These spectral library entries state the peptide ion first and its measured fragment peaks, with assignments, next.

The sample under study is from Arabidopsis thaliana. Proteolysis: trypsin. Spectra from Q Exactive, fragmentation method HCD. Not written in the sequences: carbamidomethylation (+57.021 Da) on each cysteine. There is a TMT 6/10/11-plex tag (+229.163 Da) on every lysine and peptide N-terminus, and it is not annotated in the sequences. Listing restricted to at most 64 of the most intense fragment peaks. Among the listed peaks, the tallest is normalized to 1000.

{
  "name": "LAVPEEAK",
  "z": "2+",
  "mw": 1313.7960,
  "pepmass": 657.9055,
  "Mz": [802.450, 414.290, 513.359, 230.170, 1157.677, 343.253, 601.386, 972.555, 1160.683, 447.312, 901.519, 485.363, 376.275, 315.258, 1156.672, 576.356, 286.139, 614.323, 1085.636, 613.320, 801.447, 386.297, 399.222, 816.483, 868.500, 645.324, 705.403, 739.455, 815.485, 413.290, 701.453, 915.558, 173.460, 512.355, 635.884, 700.452, 433.298, 648.893, 648.326, 939.540, 199.107, 188.159, 644.326, 356.144, 784.437, 957.541, 176.159, 248.180, 504.331, 175.155, 637.016, 1139.656, 636.674, 242.114, 1140.643, 173.148, 175.118, 381.210, 227.101, 940.530, 499.294, 914.547, 229.167, 401.727],
  "y": [1000, 560, 510, 359, 233, 214, 195, 168, 136, 136, 131, 114, 114, 108, 92, 89, 85, 61, 58, 56, 54, 54, 49, 49, 48, 42, 41, 34, 34, 31, 30, 30, 30, 27, 26, 26, 25, 24, 23, 23, 22, 19, 19, 19, 19, 18, 18, 17, 17, 17, 16, 16, 14, 14, 14, 14, 13, 13, 13, 13, 13, 13, 13, 13],
  "annotation": ["y5", "b2", "b3", "intact tag", "", "b1", "", "y7", "", "y2", "y6", "a3", "y1", "a1", "", "y3", "", "", "", "", "", "a2", "", "", "b6", "", "y4", "b5", "", "", "", "", "", "", "", "", "", "prec-H2O(2+)", "", "b7", "PE-CO internal", "", "", "PEE internal", "y5-H2O", "", "", "", "", "", "", "", "", "", "", "", "", "", "PE internal", "", "", "", "", "y5(2+)"]
}
Estimated confidence: very strong, 99%